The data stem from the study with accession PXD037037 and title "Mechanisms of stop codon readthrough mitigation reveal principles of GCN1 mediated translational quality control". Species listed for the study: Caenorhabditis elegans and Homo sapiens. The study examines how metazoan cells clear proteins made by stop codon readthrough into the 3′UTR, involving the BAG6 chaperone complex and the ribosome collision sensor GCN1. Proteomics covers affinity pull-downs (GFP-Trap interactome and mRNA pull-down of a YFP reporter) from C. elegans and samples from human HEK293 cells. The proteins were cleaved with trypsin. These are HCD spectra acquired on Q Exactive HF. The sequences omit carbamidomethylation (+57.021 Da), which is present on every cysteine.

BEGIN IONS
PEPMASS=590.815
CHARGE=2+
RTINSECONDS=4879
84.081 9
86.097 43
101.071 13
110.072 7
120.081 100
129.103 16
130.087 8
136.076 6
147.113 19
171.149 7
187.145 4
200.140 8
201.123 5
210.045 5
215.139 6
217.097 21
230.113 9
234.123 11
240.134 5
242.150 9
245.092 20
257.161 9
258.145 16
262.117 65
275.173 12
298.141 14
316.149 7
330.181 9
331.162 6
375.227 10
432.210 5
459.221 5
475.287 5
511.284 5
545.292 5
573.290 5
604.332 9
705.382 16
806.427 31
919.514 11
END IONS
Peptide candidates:
1) FNITTTQIDK - 99%
Modified residues: none; Molecular formula: C52H85N13O18; Explained intensity: 74%; Bond coverage: 6 of 9; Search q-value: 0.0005; Precursor neutral mass: 1179.615 Da; Order not fixed by the main ion series: F1-N2, T6-Q7, I8-D9
Peaks accounted for: y1 (147.113), y3 (375.227), y5 (604.332), y6 (705.382), y7 (806.427), y8 (919.514), b2 (262.117), y1-H2O (129.103), y1-NH3 (130.087), b2-NH3 (245.092), b4-NH3 (459.221), a2 (234.123), internal-IT-CO (187.145), internal-IT (215.139), internal-TQ (230.113), internal-QI (242.150), internal-TTQ (331.162), internal-TTTQ (432.210), immonium K-NH3 (84.081), immonium L/I (86.097), immonium Q (101.071), immonium F (120.081)